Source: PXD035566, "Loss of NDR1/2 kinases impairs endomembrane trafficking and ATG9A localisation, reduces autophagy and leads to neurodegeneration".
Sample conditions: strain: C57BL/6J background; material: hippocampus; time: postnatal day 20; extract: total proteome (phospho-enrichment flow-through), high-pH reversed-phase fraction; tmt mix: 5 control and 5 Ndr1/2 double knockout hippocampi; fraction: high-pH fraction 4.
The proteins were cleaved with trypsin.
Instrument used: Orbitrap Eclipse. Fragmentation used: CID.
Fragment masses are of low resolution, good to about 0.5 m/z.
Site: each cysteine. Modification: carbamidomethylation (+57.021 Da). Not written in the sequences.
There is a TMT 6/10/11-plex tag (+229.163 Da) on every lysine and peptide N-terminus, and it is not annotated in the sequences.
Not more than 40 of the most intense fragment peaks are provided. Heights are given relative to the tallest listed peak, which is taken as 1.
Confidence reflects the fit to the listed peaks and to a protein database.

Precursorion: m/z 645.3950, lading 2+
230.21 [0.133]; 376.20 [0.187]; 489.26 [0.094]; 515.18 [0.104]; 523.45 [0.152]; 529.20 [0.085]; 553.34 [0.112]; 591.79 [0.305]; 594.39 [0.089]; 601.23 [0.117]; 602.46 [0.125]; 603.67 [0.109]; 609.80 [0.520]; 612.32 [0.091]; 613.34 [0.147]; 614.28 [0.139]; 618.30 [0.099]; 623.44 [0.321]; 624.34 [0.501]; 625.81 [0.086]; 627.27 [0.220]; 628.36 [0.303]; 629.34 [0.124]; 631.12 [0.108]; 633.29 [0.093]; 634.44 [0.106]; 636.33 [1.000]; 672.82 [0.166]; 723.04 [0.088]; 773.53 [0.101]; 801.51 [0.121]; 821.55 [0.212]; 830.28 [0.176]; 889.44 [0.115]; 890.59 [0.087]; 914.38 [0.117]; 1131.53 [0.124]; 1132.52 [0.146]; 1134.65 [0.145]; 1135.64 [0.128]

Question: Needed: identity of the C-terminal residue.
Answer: Lysine [K].

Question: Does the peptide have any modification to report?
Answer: No, none to report.

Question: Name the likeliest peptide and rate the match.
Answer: TEGGGGILK
Conf.: 98%

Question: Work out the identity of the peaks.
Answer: {"376.20": "y_1", "489.26": "y_2 or a_3", "602.46": "y_3", "613.34": "b_5-18", "631.12": "b_5", "636.33": "precursor-18^2", "773.53": "y_6", "801.51": "b_7", "830.28": "y_7", "914.38": "b_8"}